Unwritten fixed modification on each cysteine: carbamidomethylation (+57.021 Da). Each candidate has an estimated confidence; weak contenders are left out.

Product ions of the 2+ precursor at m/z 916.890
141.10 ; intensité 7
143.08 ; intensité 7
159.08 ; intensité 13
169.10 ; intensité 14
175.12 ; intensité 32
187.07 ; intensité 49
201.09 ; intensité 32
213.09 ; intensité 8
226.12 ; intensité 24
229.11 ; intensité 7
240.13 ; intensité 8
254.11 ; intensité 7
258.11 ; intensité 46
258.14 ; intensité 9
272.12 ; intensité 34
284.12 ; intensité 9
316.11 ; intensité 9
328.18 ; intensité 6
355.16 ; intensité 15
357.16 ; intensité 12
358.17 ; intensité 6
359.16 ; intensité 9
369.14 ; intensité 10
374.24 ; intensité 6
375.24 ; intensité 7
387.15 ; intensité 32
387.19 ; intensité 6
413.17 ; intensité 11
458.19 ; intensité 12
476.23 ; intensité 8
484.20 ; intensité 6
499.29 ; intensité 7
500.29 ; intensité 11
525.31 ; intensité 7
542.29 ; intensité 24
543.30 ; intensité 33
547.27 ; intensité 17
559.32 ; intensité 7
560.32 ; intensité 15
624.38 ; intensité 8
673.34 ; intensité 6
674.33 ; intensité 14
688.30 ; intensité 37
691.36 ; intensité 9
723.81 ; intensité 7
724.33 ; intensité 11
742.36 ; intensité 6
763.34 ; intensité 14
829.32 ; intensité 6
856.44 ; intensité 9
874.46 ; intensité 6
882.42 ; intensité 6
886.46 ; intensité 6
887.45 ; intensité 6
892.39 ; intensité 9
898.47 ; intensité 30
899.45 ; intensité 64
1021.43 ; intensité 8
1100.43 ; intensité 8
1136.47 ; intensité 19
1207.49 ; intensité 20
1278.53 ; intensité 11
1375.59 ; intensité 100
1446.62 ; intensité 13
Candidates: {"DAAEAPAADEESEAAEEK": "near certain, 99%"}
Modified residues: none | Formula: C73H113N19O36 | Bonds covered: 12 of 17
Peak identities: y13 at 1375.59, b2 at 187.07, b3 at 258.11, y13^2+ at 688.30, AAE internal at 272.12, AE internal at 201.09, b4 at 387.15, y11 at 1207.49, y10 at 1136.47, y5 at 547.27, PAAD internal at 355.16, y7 at 763.34, AP internal at 169.10, y14 at 1446.62, a2 at 159.08, b5 at 458.19, y12 at 1278.53, b4-H2O at 369.14, y8 at 892.39, y2-H2O at 258.14, a4 at 359.16, ADE internal at 316.11, y4 at 476.23, y9 at 1021.43, APA internal at 240.13, AP-CO internal at 141.10, AA internal at 143.08, AAE-H2O internal at 254.11, y14^2+ at 723.81, PAADE internal at 484.20, y3-H2O at 387.19

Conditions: The protease here was trypsin. Precursor fragmentation: HCD.